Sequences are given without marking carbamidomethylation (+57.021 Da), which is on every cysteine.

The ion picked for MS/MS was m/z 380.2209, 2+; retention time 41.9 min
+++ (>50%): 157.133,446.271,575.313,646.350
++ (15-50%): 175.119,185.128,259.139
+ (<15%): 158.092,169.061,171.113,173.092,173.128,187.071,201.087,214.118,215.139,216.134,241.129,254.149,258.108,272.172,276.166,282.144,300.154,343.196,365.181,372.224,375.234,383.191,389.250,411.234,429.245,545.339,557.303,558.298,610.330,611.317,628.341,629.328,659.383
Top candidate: LAEGITR [confident, 99%]
Elemental formula: C32H58N10O11; Calculated mass: 758.4287 Da; Precursor mass error: -1.8 ppm; Intensity explained: 91%; Backbone bonds with an ion: 6 of 6; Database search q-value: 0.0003; Taxon: Ruegeria pomeroyi; Observed mass: 758.427 Da; Stretches of unproven order: none
Assignments: 575.313 (y(5)); 646.350 (y(6)); 446.271 (y(4)); 157.133 (a(2)); 185.128 (b(2)); 175.119 (y(1)); 259.139 (y(2)-NH3); 557.303 (y(5)-H2O); 276.166 (y(2)); 201.087 (internal AE); 158.092 (y(1)-NH3); 173.092 (internal AE-CO); 389.250 (y(3)); 258.108 (internal AEG); 429.245 (y(4)-NH3); 628.341 (y(6)-H2O); 187.071 (internal EG); 629.328 (y(6)-NH3); 171.113 (internal GI); 282.144 (internal EGI-H2O); 300.154 (internal EGI); 372.224 (y(3)-NH3); 215.139 (internal IT); 169.061 (internal EG-H2O)

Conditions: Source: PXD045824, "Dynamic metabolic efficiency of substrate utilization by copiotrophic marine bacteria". Organisms in this study: Alteromonas macleodii and Ruegeria pomeroyi DSS-3. Conditions of this sample: strain: DSS-3; material: cells; medium: acetate. Digestion protease: trypsin. The experiment used Orbitrap Fusion as its mass spectrometer.